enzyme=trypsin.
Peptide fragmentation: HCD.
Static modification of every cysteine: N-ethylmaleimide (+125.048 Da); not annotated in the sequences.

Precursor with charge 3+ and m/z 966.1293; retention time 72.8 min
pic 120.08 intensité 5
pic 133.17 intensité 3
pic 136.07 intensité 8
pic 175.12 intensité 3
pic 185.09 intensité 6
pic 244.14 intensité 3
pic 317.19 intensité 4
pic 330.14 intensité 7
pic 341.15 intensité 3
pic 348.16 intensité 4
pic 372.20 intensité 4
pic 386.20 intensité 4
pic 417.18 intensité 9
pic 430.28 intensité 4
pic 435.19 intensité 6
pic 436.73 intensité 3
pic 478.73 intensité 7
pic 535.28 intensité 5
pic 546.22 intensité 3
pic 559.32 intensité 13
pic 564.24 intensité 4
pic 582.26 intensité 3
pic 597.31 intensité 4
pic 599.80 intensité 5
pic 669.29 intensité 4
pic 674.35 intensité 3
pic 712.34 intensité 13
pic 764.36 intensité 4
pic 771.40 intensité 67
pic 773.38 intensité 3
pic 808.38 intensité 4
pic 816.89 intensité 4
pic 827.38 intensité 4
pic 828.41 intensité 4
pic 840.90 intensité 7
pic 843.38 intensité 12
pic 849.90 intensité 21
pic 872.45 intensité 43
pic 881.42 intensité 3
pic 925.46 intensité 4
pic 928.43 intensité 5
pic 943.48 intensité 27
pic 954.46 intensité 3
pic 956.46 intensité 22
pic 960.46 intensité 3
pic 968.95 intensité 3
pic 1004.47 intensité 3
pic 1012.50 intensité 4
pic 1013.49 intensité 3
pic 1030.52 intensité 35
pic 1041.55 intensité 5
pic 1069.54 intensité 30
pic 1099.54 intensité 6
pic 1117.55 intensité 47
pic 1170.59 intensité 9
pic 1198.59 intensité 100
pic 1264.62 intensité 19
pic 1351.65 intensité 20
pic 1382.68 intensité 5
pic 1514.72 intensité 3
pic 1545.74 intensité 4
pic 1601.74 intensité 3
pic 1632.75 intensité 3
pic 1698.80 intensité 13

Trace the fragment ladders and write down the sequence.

The neutral mass of the precursor (m/z 966.1293, 3+) is 2895.366 Da.

Take water plus a proton (19.018) as the start and read the y series from the C-terminus:
y1 175.12: +156.10 = R
y3 317.19: +142.07 = tentatively A + A
y4 430.28: +113.09 = L/I
y5 559.32: +129.04 = E
y6 674.35: +115.03 = D
y7 771.40: +97.05 = P
y8 872.45: +101.05 = T
y9 943.48: +71.03 = A
y10 1030.52: +87.04 = S
y11 1117.55: +87.03 = S
y12 1264.62: +147.07 = F
y13 1351.65: +87.03 = S
y14 1514.72: +163.07 = Y
y15 1601.74: +87.02 = S
y16 1698.80: +97.06 = P
From the last y ion to the intact peptide (MH+): 1197.57 = an unread stretch

b series (read from the N-terminus; start 1.007, a proton):
b2 244.14: +243.13 = a gap (could be D + K, or R + S, in either order)
b3 372.20: +128.06 = Q
b5 597.31: +225.11 = a gap (could be P + Q, in either order)
b6 712.34: +115.03 = D
b7 843.38: +131.04 = M
b8 956.46: +113.08 = L/I
b9 1069.54: +113.08 = L/I
b10 1198.59: +129.05 = E
b12 1382.68: +184.09 = a gap (could be P + S, in either order)
b13 1545.74: +163.06 = Y

These singly charged ions give only part of the sequence: <243.13>Q<225.11>DMLLEPSYSFSSATPDEL<142.07>R. Mass does not tell L from I, so L stands for either.

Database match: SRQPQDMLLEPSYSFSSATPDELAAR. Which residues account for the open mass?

The gap of 243.13 is SR, calculated 243.133.
The gap of 225.11 is PQ, calculated 225.111.
The gap of 142.07 is AA, calculated 142.074.
The whole peptide comes to 2895.371 Da, against 2895.366 measured.

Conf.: 99%
Peak labels: 1198.59 = b10, 771.40 = y7, 1117.55 = y11, 872.45 = y8, 1030.52 = y10, 1069.54 = b9, 943.48 = y9, 956.46 = b8, 849.90 = y16(2+), 1351.65 = y13, 1264.62 = y12, 559.32 = y5, 1698.80 = y16, 712.34 = b6, 843.38 = b7, 1170.59 = a10, 136.07 = Imm-Y, 840.90 = y16-H2O(2+), 478.73 = b8(2+), 1099.54 = y11-H2O, 435.19 = int(PSYS), 185.09 = int(PS), 599.80 = b10(2+), 1041.55 = a9, 1382.68 = b12, 535.28 = b9(2+), 120.08 = Imm-F, 386.20 = y7(2+), 1545.74 = b13, 816.89 = b14(2+), 430.28 = y4, 317.19 = y3, 348.16 = b6-NH3(2+), 597.31 = b5, 1012.50 = y10-H2O, 669.29 = int(PSYSFS), 764.36 = b13-H2O(2+), 372.20 = b3, 881.42 = b15-H2O(2+), 960.46 = parent-NH3(3+), 175.12 = y1, 244.14 = b2, 341.15 = int(PQD), 1514.72 = y14, 1013.49 = y10-NH3, 582.26 = int(PSYSF), 773.38 = b13(2+), 436.73 = y8(2+), 674.35 = y6, 1601.74 = y15